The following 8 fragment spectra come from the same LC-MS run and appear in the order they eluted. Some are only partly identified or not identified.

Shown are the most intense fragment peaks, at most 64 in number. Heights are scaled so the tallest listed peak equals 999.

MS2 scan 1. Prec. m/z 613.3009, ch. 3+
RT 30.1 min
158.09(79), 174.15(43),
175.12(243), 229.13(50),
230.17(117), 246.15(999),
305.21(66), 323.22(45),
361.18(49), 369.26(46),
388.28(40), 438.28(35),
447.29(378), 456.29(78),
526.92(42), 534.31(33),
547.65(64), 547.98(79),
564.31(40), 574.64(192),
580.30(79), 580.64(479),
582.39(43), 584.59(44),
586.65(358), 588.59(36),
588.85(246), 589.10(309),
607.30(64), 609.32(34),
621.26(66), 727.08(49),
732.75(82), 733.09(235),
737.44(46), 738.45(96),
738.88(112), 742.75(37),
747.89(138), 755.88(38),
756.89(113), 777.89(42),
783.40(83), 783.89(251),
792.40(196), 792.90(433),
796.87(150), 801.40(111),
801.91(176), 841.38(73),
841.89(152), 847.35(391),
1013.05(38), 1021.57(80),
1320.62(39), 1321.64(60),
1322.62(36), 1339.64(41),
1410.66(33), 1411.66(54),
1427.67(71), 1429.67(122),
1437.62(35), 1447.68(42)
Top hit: [+304.2071]-K[+304.2071]SS[+79.9663]PEMEDAR
Conf.: 0.95
Mass error: -7.0 ppm
Precursor neutral mass: 1836.881 Da
Annotation:
y2	246.15
p-98^3	580.64
y7	847.35
b3-98^2	447.29
y1	175.12
b8^2	796.87
b8-98^2	747.89
b9-98^2	783.40
y1-17	158.09
cleaved tag	305.21
y5	621.26
p-18^3	607.30
y2-17	229.13
y3	361.18
b1^2	369.26
b5^2	609.32

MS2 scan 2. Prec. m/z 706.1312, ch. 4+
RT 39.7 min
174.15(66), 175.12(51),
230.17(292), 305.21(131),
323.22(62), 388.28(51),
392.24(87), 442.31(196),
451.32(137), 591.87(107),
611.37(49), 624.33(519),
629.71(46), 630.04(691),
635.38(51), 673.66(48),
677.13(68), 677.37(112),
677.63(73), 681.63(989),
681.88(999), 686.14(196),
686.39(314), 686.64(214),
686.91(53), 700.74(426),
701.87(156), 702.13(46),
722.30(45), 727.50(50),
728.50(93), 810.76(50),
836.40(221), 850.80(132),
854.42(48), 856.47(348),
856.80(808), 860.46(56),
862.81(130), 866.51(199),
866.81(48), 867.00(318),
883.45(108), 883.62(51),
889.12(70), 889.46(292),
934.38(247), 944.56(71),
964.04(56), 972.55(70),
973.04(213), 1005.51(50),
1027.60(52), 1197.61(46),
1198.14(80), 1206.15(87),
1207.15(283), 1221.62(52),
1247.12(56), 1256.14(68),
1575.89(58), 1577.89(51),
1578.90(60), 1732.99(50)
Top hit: [+304.2071]-SYS[+79.9663]PDGK[+304.2071]ESPSDK[+304.2071]K[+304.2071]
Conf.: 0.99
Mass error: -3.4 ppm
Precursor neutral mass: 2820.496 Da
Annotation:
p-98^4 M+1	681.88
p-98^4	681.63
y9^3	630.04
b3-98	624.33
y11^3	700.74
b5	934.38
b5-98	836.40
y2^2	442.31
p-17^4	701.87
y1	451.32
cleaved tag	305.21
y5^2	591.87
b1	392.24
y9^2	944.56
y2	883.62
y6^2	635.38
y13^3	810.76
p-17^4 M+1	702.13
b3	722.30

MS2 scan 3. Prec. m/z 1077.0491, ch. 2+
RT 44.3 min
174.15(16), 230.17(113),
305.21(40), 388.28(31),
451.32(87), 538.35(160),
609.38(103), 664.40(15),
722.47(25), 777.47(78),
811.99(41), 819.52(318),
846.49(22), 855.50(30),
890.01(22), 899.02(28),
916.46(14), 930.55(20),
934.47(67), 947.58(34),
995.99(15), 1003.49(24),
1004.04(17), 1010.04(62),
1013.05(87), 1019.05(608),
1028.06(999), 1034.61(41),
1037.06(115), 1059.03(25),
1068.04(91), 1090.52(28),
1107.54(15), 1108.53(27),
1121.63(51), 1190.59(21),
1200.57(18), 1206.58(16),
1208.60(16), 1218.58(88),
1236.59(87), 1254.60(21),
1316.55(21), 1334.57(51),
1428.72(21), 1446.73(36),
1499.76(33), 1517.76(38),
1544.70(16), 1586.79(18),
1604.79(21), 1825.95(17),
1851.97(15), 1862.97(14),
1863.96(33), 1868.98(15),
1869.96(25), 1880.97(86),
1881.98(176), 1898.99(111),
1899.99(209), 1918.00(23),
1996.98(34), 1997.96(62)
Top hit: [+42.0106]-SESSS[+79.9663]K[+304.2071]SSQPLASK[+304.2071]
Conf.: 0.90
Competing matches: [+42.0106]-SESS[+79.9663]SK[+304.2071]SSQPLASK[+304.2071] [0.05]
The peaks do not settle the modification site.
Mass error: -3.4 ppm
Precursor neutral mass: 2152.084 Da
Annotation, taking the likeliest candidate:
p-98^2	1028.06
y5	819.52
y2	538.35
y3	609.38
p-18^2	1068.04
b9-98	1236.59
y1	451.32
y9^2	777.47
b6-98	934.47
b9	1334.57
y8	1121.63
y10-98^2	811.99
y7	1034.61
cleaved tag	305.21
b12-98	1517.76
b11-98	1446.73
y6	947.58
y11-98^2	855.50
y12-98^2	899.02
b8-98	1108.53
y4	722.47
b9-18	1316.55
b13-98	1604.79
y6-17	930.55
b11	1544.70

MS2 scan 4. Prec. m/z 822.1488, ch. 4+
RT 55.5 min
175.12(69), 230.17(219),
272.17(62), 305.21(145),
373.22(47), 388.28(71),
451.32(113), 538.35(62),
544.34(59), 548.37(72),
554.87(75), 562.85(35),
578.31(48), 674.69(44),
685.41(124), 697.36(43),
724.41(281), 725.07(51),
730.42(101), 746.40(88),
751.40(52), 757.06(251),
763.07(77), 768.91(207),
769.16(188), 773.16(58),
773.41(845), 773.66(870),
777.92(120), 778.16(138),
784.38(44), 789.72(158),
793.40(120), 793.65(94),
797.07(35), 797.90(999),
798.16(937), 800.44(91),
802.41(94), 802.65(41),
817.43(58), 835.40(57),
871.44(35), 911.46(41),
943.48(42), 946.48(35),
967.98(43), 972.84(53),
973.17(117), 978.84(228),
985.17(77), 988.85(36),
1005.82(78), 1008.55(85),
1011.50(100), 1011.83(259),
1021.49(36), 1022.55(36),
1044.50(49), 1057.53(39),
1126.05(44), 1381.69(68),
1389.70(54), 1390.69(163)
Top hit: [+304.2071]-SGEIK[+304.2071]GNGS[+79.9663]GGS[+79.9663]RENSTVDFSK[+304.2071]
Conf.: 0.15
Competing matches: [+304.2071]-SGEIK[+304.2071]GNGS[+79.9663]GGSRENS[+79.9663]TVDFSK[+304.2071] [0.15]; [+304.2071]-SGEIK[+304.2071]GNGSGGS[+79.9663]RENS[+79.9663]TVDFSK[+304.2071] [0.15]; [+304.2071]-SGEIK[+304.2071]GNGSGGSRENS[+79.9663]T[+79.9663]VDFSK[+304.2071] [0.05]
The peaks do not settle the modification site.
Precursor neutral mass: 3284.566 Da
Annotation, taking the likeliest candidate:
cleaved tag	305.21
y3	685.41
y1	451.32
y4	800.44
y2	538.35
b3	578.31

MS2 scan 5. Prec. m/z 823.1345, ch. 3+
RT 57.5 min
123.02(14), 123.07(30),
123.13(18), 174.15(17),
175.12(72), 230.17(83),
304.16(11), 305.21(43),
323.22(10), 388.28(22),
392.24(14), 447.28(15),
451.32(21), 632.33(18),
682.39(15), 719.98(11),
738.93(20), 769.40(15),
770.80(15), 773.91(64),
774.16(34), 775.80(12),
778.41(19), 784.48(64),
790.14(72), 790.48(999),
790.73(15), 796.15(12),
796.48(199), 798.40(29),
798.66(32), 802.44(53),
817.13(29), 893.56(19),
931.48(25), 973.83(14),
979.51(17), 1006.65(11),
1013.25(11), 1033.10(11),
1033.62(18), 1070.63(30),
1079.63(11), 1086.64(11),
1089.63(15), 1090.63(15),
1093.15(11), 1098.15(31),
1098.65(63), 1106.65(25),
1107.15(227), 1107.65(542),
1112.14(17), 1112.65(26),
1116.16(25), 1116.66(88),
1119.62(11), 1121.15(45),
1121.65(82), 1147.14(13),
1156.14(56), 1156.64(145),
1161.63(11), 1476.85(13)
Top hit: [+304.2071]-SK[+304.2071]S[+79.9663]LK[+304.2071]EGLTVQER
Conf.: 0.90
Competing matches: [+304.2071]-S[+79.9663]K[+304.2071]SLK[+304.2071]EGLTVQER [0.05]
The peaks do not settle the modification site.
Mass error: -8.6 ppm
Precursor neutral mass: 2466.382 Da
Annotation, taking the likeliest candidate:
p-98^3	790.48
y1	175.12
b12-98^2 M+1	1098.65
y7	802.44
cleaved tag	305.21
b12-98^2	1098.15
p-18^3	817.13
y8	931.48
y10^2	738.93
b3-98	893.56
y5	632.33
b3-98^2	447.28
y9^2	682.39
b1	392.24
b12^2	1147.14
y10	1476.85
y2	304.16
b4-98	1006.65
b5-98^2	719.98

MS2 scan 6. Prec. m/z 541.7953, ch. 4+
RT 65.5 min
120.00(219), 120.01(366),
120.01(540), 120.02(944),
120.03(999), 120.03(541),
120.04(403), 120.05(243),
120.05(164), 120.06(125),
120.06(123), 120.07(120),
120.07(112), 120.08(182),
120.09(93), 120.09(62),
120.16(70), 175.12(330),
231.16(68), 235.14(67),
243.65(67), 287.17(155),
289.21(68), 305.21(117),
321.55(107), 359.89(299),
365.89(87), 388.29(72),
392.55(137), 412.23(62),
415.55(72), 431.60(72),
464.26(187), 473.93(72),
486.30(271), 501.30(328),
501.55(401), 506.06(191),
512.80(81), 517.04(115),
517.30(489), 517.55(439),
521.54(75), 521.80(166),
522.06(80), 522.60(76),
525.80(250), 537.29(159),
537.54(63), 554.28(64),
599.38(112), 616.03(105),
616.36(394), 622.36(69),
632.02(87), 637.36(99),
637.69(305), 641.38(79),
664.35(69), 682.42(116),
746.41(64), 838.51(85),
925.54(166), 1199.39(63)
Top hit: [+304.2071]-RK[+304.2071]SDS[+79.9663]GVM[+15.9949]LPTLR
Conf.: 0.60
Competing matches: [+304.2071]-RK[+304.2071]S[+79.9663]DSGVM[+15.9949]LPTLR [0.30]
The peaks do not settle the modification site.
Precursor neutral mass: 2163.152 Da
Annotation, taking the likeliest candidate:
p-98^4	517.30
p-98^4 M+1	517.55
y1	175.12
y4	486.30
p-64^4	525.80
p-18^4	537.29
cleaved tag	305.21
y6-64	682.42
y5	599.38
b4^3	365.89
y8-64	838.51
b8^3	522.60
b1^2	231.16
y4-17^2	235.14
y4^2	243.65
y6	746.41
p-17^4	537.54

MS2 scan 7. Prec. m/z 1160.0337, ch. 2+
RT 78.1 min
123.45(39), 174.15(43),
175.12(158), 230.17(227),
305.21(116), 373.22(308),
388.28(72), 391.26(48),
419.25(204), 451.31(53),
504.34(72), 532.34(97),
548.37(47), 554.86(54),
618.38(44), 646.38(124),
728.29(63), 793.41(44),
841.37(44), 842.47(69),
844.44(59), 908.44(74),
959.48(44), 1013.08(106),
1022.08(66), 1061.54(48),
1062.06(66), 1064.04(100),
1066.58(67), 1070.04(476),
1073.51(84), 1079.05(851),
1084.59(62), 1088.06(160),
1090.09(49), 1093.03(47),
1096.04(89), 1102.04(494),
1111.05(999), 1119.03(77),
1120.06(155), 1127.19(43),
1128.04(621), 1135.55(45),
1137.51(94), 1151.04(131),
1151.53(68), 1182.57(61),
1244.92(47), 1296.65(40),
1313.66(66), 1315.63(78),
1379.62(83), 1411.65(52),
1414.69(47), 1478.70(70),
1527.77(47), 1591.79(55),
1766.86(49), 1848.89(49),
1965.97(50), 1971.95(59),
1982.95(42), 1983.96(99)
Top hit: [+304.2071]-NINM[+15.9949]DNDLEVLTSS[+79.9663]PTR
Conf.: 0.85
Competing matches: [+304.2071]-NINM[+15.9949]DNDLEVLTS[+79.9663]SPTR [0.10]
The peaks do not settle the modification site.
Mass error: -11.1 ppm
Precursor neutral mass: 2318.053 Da
Annotation, taking the likeliest candidate:
p-98^2	1111.05
p-64^2	1128.04
y3	373.22
b1	419.25
y1	175.12
p-18^2	1151.04
b3	646.38
cleaved tag	305.21
b2	532.34
b7	1137.51
b7-64	1073.51
b9	1379.62
b9-64	1315.63
b5	908.44
a2	504.34
b10	1478.70
y8-98	842.47
p-17^2	1151.53
y12-98	1313.66
y6	728.29
y10-98	1084.59
y10	1182.57
b5-64	844.44
b11	1591.79
y12	1411.65
b14-98	1848.89
a1	391.26
a3	618.38
b4	793.41
y7	841.37

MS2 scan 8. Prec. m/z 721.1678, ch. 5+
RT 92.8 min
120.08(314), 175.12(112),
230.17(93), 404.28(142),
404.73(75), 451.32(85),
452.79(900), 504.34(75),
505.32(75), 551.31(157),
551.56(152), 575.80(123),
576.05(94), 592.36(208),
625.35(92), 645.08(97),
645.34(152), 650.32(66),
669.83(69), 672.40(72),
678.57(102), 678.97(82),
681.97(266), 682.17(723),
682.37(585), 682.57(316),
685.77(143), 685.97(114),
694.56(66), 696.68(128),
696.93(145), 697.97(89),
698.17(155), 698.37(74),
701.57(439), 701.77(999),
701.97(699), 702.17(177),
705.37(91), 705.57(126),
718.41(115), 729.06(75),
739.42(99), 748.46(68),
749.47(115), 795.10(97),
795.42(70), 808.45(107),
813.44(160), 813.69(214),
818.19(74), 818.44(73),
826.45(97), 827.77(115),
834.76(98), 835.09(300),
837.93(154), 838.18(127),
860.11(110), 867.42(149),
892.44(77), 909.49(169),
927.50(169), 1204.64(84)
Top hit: [+304.2071]-VTSFSTPPT[+79.9663]PERNNRPAFFS[+79.9663]PSLK[+304.2071]R
Conf.: 0.75
Competing matches: [+304.2071]-VTSFSTPPT[+79.9663]PERNNRPAFFSPS[+79.9663]LK[+304.2071]R [0.05]
The peaks do not settle the modification site.
Precursor neutral mass: 3600.803 Da
Annotation, taking the likeliest candidate:
p-98^5 M+1	701.77
y5^2	452.79
p-98^5 M+2	701.97
p-98^5	701.57
imm(F)	120.08
b3	592.36
p-98^5 M+3	702.17
b6-18	909.49
b6	927.50
b1	404.28
y10-98^2	718.41
y1	175.12
b5-18	808.45
b4	739.42
b5	826.45
b9-98	1204.64
y19^3	892.44
b2	505.32

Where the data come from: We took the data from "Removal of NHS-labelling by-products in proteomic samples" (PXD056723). The study covers Homo sapiens and Bos taurus. The sample: strain: Expi293; material: cell line tryptic peptides; treatment: pooled quench conditions; extract: phosphopeptide enriched (Zr IMAC); pooled channels: Tris, hydroxylamine, methylamine quench. The digestion used trypsin. Measured on Orbitrap Ascend (HCD).